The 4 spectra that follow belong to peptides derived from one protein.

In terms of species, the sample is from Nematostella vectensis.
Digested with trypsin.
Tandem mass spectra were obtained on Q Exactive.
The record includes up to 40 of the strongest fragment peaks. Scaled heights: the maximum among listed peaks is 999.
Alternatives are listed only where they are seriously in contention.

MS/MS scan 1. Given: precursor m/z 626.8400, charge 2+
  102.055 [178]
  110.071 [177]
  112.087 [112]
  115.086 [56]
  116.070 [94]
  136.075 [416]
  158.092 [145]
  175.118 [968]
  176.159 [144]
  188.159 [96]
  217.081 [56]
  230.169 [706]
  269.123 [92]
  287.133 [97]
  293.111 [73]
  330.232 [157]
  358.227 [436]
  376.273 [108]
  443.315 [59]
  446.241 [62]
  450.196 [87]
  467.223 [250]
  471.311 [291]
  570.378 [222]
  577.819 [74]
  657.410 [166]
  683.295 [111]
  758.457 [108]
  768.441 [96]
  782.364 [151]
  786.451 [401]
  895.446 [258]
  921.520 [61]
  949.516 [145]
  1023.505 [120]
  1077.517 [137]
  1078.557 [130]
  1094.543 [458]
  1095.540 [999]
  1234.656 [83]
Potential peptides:
  [TMT6plex]-QLVSEYER | 99%
Interpreted peaks: 175.12 = y1 | 467.22 = y3 | 683.30 = y5 | 782.36 = y6 | 895.45 = y7 | 358.23 = b1 | 471.31 = b2 | 570.38 = b3 | 657.41 = b4 | 786.45 = b5 | 949.52 = b6 | 1078.56 = b7 | 158.09 = y1-17 | 287.13 = y2-17 | 450.20 = y3-17 | 768.44 = b5-18 | 330.23 = a1 | 443.32 = a2 | 758.46 = a5 | 921.52 = a6 | 217.08 = int SE | 293.11 = int EY | 102.06 = E immonium | 112.09 = R-17 immonium | 136.08 = Y immonium | 230.17 = tag ion

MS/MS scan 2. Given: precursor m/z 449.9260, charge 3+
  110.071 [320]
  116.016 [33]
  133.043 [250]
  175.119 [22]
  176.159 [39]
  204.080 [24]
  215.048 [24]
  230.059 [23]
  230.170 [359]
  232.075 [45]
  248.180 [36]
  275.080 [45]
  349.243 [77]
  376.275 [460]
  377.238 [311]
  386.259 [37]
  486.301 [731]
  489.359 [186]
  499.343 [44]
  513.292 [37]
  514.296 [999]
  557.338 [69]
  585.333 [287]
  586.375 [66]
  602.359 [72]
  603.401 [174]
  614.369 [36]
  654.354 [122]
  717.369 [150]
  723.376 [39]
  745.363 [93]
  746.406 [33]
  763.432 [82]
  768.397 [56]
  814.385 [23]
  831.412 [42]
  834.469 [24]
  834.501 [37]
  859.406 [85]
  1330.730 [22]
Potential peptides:
  [TMT6plex]-FHAC[Carbamidomethyl]NLK[TMT6plex] | 99%
Interpreted peaks: 376.28 = y1 | 489.36 = y2 | 603.40 = y3 | 763.43 = y4 | 834.47 = y5 | 377.24 = b1 | 514.30 = b2 | 585.33 = b3 | 745.36 = b4 | 859.41 = b5 | 586.38 = y3-17 | 746.41 = y4-17 | 349.24 = a1 | 486.30 = a2 | 557.34 = a3 | 717.37 = a4 | 831.41 = a5 | 204.08 = int AC[Carbamidomethyl]-28 | 232.08 = int AC[Carbamidomethyl] | 275.08 = int C[Carbamidomethyl]N | 110.07 = H immonium | 133.04 = C(cam) immonium | 230.17 = tag ion

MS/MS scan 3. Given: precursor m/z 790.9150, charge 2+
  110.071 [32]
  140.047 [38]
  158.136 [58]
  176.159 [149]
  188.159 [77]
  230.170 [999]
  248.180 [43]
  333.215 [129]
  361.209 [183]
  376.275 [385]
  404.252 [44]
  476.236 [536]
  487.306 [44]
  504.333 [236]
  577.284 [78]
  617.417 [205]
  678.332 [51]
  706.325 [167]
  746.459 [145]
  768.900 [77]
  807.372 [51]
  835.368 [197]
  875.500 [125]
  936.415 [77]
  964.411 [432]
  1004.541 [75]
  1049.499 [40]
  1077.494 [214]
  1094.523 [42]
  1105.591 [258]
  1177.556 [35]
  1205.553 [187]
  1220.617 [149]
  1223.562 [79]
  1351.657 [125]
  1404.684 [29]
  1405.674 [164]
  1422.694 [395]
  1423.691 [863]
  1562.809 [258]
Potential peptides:
  [TMT6plex]-MDTEEELQK[TMT6plex] | 99%
Interpreted peaks: 376.28 = y1 | 504.33 = y2 | 617.42 = y3 | 746.46 = y4 | 875.50 = y5 | 1004.54 = y6 | 1105.59 = y7 | 1220.62 = y8 | 361.21 = b1 | 476.24 = b2 | 577.28 = b3 | 706.33 = b4 | 835.37 = b5 | 964.41 = b6 | 1077.49 = b7 | 1205.55 = b8 | 487.31 = y2-17 | 333.22 = a1 | 678.33 = a4 | 807.37 = a5 | 936.42 = a6 | 1049.50 = a7 | 1177.56 = a8 | 230.17 = tag ion

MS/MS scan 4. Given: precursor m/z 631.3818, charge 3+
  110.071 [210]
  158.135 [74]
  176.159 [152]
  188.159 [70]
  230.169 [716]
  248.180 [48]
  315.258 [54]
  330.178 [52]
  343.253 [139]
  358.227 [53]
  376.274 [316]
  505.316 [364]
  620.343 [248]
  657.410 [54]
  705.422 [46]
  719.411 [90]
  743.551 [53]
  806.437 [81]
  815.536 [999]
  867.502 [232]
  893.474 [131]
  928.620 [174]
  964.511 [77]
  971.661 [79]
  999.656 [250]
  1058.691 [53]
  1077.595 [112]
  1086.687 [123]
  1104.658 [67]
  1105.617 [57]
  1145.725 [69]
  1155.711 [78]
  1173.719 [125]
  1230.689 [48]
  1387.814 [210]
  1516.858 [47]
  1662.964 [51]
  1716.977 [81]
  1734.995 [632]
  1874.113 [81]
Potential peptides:
  [TMT6plex]-LK[TMT6plex]DLASSVDEK[TMT6plex] | 99%
Interpreted peaks: 376.27 = y1 | 505.32 = y2 | 620.34 = y3 | 719.41 = y4 | 806.44 = y5 | 893.47 = y6 | 964.51 = y7 | 1077.60 = y8 | 343.25 = b1 | 815.54 = b3 | 928.62 = b4 | 999.66 = b5 | 1086.69 = b6 | 1173.72 = b7 | 1387.81 = b9 | 1516.86 = b10 | 1155.71 = b7-18 | 315.26 = a1 | 971.66 = a5 | 1058.69 = a6 | 1145.73 = a7 | 657.41 = int K[TMT6plex]DLA | 230.17 = tag ion

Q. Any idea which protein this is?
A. Coiled-coil domain-containing protein 22 homolog (v1g180167, A7RNG8).

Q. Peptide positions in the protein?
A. FHACNLK (171-177), MDTEEELQK (334-342), LKDLASSVDEK (355-365), QLVSEYER (490-497).

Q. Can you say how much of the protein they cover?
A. In residues: 35 of 644, or 5%.